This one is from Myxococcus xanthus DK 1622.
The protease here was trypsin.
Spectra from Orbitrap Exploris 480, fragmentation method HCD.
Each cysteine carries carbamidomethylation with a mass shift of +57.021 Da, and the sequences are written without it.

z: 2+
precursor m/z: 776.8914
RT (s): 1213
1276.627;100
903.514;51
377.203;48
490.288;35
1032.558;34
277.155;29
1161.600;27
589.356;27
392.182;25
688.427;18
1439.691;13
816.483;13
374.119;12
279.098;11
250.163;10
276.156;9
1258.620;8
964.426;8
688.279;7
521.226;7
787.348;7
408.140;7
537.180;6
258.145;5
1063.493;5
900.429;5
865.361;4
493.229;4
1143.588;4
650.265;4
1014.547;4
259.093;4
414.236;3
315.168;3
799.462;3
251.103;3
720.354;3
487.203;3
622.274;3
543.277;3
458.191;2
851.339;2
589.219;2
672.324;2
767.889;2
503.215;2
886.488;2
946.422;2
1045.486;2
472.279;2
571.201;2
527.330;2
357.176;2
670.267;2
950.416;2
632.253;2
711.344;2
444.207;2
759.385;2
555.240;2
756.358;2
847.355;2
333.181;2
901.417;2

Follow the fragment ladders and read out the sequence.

For the precursor at m/z 776.8914 in charge state 2+, the neutral mass is 1551.768 Da.

Starting from water plus a proton (19.018), the y series reads from the C-terminus:
y2 276.156: +257.138 = a gap that could be E + K, or R + T
y3 377.203: +101.047 = T
y4 490.288: +113.085 = L/I
y5 589.356: +99.068 = V
y6 688.427: +99.071 = V
y7 816.483: +128.056 = Q
y8 903.514: +87.031 = S
y9 1032.558: +129.044 = E
y10 1161.600: +129.042 = E
y11 1276.627: +115.027 = D
y12 1439.691: +163.064 = Y
The whole peptide (MH+) lies 113.08 above the last y ion, matching L/I

b series, read from the N-terminus, beginning at a proton (1.007):
b2 277.155: +276.148 = a gap that could be L/I + Y
b3 392.182: +115.027 = D
b4 521.226: +129.044 = E
b5 650.265: +129.039 = E
b7 865.361: +215.096 = a gap that could be N + T, or Q + S
b8 964.426: +99.065 = V
b9 1063.493: +99.067 = V

From these steps alone: LYDEESQVVLT[257.138 Da]. L = Leu or Ile.

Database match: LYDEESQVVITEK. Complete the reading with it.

The gap of 257.138 is EK, calculated 257.138.
Its calculated mass is 1551.767 Da, and the precursor gives 1551.768.

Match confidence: secure, 99%
Ion assignments:
251.103  int. YD-CO
258.145  y2-H2O
259.093  int. EE
276.156  y2
277.155  b2
279.098  int. YD
315.168  int. SQV
374.119  int. DEE
377.203  y3
392.182  b3
408.140  int. YDE
414.236  int. SQVV
444.207  int. ESQV
472.279  y4-H2O
490.288  y4
493.229  a4
503.215  b4-H2O
521.226  b4
537.180  int. YDEE
589.356  y5
622.274  a5
632.253  b5-H2O
650.265  b5
688.427  y6
711.344  y12-H2O++
720.354  y12++
767.889  p-H2O++
799.462  y7-NH3
816.483  y7
847.355  b7-H2O
865.361  b7
886.488  y8-NH3
903.514  y8
946.422  b8-H2O
964.426  b8
1014.547  y9-H2O
1032.558  y9
1045.486  b9-H2O
1063.493  b9
1143.588  y10-H2O
1161.600  y10
1258.620  y11-H2O
1276.627  y11
1439.691  y12